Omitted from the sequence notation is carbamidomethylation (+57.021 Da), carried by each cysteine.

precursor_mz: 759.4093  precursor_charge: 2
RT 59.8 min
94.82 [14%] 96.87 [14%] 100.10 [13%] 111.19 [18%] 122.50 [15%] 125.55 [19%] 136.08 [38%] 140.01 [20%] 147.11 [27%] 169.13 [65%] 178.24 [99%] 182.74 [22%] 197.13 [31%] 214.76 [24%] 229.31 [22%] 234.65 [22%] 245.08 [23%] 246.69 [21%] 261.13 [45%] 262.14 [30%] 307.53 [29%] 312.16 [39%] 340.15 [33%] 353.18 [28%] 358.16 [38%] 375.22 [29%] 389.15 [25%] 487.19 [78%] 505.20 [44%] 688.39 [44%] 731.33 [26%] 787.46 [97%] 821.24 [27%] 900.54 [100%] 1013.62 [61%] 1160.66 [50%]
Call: EDLM(+15.99)ILVAELIDK [0.99]
PTMs: oxidation on M4
Precursor mass error: -1.2 ppm
Intensity explained: 53%
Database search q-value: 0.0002
Protein match: Serine hydroxymethyltransferase (glyA, A0A0T7ANI8)
Location: 384-396
Protein's organism: Prevotella intermedia
Measured neutral mass: 1516.804 Da
Peak identities:
- 147.11: y1
- 262.14: y2
- 375.22: y3
- 688.39: y6
- 787.46: y7
- 900.54: y8
- 1013.62: y9
- 1160.66: y10
- 245.08: b2
- 358.16: b3
- 505.20: b4
- 340.15: b3-H2O
- 487.19: b4-H2O
- 261.13: internal-LM(+15.99)

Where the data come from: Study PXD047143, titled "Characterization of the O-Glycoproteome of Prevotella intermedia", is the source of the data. Sample species: Prevotella intermedia ATCC 25611 = DSM 20706. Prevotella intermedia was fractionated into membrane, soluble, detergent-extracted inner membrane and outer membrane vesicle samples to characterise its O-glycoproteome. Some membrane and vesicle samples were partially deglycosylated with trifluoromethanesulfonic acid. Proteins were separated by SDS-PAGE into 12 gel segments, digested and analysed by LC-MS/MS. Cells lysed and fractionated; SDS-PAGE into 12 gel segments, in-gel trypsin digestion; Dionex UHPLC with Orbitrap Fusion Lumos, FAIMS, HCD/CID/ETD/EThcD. Protease for the digest: trypsin. Acquisition: HCD on Orbitrap Fusion Lumos.